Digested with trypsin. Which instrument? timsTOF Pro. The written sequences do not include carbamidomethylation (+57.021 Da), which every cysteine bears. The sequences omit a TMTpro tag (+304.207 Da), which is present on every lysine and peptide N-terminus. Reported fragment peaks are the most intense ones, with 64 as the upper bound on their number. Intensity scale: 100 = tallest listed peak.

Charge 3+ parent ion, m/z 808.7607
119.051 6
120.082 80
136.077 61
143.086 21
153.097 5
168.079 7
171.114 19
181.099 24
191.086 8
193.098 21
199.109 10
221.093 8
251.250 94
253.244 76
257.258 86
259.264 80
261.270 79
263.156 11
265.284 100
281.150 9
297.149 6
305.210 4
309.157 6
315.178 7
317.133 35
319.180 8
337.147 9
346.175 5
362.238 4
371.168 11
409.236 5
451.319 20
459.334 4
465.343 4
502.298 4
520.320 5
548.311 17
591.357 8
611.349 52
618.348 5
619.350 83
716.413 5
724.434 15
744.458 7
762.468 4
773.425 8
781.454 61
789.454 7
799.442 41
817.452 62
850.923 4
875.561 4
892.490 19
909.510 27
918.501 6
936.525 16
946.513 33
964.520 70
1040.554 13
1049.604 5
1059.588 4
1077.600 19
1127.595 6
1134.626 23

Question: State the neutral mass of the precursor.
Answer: That works out to 2423.260 Da: (m/z − 1.00728) × 3.

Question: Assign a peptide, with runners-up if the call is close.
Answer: GWAPTFIGYSMQGLCK
Estimated probability: 99%
Other possibilities: none

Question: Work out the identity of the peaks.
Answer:
imm. F	120.082
imm. Y	136.077
internal IG	171.114
internal PT-H2O	181.099
internal GY-CO	193.098
internal PT	199.109
internal GY	221.093
internal PTF	346.175
b1	362.238
y1	451.319
a2	520.320
b2	548.311
a3	591.357
y2	611.349
b3	619.350
y3	724.434
y4	781.454
a5	789.454
b5-H2O	799.442
b5	817.452
y5-NH3	892.490
y5	909.510
a6	936.525
b6-H2O	946.513
b6	964.520
y6	1040.554
a7	1049.604
b7-H2O	1059.588
b7	1077.600
y7	1127.595
b8	1134.626